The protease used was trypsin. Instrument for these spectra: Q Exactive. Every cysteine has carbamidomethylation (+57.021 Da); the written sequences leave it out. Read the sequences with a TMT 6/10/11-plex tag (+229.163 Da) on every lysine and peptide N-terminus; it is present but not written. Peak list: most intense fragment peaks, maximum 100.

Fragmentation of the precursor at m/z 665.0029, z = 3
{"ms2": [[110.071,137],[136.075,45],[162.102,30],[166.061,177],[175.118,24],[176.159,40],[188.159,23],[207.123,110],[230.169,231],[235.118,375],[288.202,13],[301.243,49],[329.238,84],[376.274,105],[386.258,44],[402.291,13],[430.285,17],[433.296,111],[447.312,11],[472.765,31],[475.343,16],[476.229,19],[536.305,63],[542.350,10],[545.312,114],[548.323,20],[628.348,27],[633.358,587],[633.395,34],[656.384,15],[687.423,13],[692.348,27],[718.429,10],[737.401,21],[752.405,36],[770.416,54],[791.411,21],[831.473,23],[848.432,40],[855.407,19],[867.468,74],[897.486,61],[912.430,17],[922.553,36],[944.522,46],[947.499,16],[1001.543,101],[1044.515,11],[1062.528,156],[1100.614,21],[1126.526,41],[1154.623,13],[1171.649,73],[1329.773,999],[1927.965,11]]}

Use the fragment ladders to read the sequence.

For the precursor at m/z 665.0029 in charge state 3+, the neutral mass is 1991.987 Da.

y fragments, read from the C-terminus, starting with one water and one proton (19.018):
y1 376.274: +357.256 = K(+229.16)
y2 536.305: +160.031 = C(+57.02)
y3 633.358: +97.053 = P
y4 770.416: +137.058 = H
y5 867.468: +97.052 = P
Subtracting the last y ion from MH+: 1125.53 = residues not identified by this step

b ladder as read from the N-terminus, with a proton (1.007) as the base:
b2 430.285: +429.278 = perhaps L/I + S, or T + V, after taking off the terminal +229.16 (order unknown)
b3 545.312: +115.027 = D
b4 692.348: +147.036 = M(+15.99)
b5 855.407: +163.059 = Y
b6 912.430: +57.023 = G
b8 1126.526: +214.096 = perhaps D + V (order unknown)

Reading, N- to C-terminus: <gap 429.278>DM(+15.99)YG<gap 214.096>PHPCK (unresolved stretches are given as masses).

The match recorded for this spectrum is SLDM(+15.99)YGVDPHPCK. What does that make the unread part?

The gap of 429.278 is (+229.16)-SL, calculated 429.279.
The gap of 214.096 is VD, calculated 214.095.
Calculated mass 1991.985 Da; observed 1991.987 Da.

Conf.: 0.99
Peaks accounted for: 110.071 (H immonium) | 136.075 (Y immonium) | 230.169 (whole tag) | 376.274 (y_1) | 402.291 (a_2) | 430.285 (b_2) | 536.305 (y_2) | 545.312 (b_3) | 628.348 (b_4-CH4SO) | 633.358 (y_3) | 692.348 (b_4) | 752.405 (y_4-H2O) | 770.416 (y_4) | 791.411 (b_5-CH4SO) | 848.432 (b_6-CH4SO) | 855.407 (b_5) | 867.468 (y_5) | 912.430 (b_6) | 947.499 (b_7-CH4SO) | 1062.528 (b_8-CH4SO) | 1126.526 (b_8)